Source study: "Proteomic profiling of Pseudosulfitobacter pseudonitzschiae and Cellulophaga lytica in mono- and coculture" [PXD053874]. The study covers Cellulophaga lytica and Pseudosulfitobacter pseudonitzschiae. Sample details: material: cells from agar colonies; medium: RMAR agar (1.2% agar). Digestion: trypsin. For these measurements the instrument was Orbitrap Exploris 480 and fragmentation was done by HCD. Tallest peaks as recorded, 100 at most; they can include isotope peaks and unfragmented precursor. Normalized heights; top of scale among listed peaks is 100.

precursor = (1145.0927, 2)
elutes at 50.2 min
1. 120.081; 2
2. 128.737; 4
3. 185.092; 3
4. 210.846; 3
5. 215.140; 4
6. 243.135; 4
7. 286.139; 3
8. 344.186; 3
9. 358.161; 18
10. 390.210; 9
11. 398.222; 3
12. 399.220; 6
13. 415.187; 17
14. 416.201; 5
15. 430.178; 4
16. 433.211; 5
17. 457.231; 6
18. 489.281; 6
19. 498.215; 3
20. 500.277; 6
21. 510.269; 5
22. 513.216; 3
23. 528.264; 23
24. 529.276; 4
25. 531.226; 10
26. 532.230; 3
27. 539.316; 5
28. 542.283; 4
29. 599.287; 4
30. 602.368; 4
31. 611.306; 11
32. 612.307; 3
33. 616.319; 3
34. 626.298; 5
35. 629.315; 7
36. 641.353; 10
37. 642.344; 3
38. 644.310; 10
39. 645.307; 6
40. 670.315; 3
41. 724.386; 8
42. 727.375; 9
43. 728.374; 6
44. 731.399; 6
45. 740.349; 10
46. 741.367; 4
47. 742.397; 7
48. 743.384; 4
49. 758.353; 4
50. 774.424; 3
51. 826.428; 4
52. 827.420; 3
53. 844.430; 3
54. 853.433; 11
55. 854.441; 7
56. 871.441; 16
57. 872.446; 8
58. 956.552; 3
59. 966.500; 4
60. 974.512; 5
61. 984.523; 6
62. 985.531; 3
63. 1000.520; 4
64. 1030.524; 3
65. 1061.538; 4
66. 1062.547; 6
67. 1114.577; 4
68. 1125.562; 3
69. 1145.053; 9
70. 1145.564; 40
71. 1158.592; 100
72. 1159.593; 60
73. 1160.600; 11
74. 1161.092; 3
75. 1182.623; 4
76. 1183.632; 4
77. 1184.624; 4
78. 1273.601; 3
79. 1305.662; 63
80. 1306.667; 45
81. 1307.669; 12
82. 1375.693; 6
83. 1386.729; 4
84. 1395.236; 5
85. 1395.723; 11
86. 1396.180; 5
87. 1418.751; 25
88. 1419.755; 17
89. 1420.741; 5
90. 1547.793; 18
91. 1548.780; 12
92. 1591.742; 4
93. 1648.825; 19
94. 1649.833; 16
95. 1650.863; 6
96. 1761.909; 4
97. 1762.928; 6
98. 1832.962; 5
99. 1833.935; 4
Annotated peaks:
* 390.210 = y3
* 489.281 = y4
* 602.368 = y5
* 731.399 = y6
* 974.512 = y8
* 1061.538 = y9
* 1158.592 = y10
* 1305.662 = y11
* 1418.751 = y12
* 1547.793 = y13
* 1648.825 = y14
* 1761.909 = y15
* 1832.962 = y16
* 966.500 = y17^2+
* 243.135 = b2
* 358.161 = b3
* 457.231 = b4
* 528.264 = b5
* 641.353 = b6
* 742.397 = b7
* 871.441 = b8
* 984.523 = b9
* 724.386 = b7-18
* 853.433 = b8-18
* 215.140 = a2
* 185.092 = int(PS)
* 120.081 = imm(F)
* 872.446 = b8 13C
* 985.531 = b9 13C
* 1159.593 = y10 13C
* 1160.600 = y10 13C2
* 1306.667 = y11 13C
* 1307.669 = y11 13C2
* 1419.755 = y12 13C
* 1649.833 = y14 13C
Best hit: IEDVALTEIFPSGWEIVNTR
Estimated confidence: very strong, 99%
Molecular formula: C104H161N25O33; Theoretical neutral mass: 2288.1689 Da; Bond coverage: 15 of 19; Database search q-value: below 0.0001; Protein's organism: Cellulophaga lytica; Observed mass: 2288.171 Da
Probable second peptide in the scan: TPSNMLPLGTVAPSFTLLDTTTNTMVSLENHK [z=3] - b3 286.139, b5 531.226, b6 644.310, y6 727.375, b8 854.441, b12 1182.623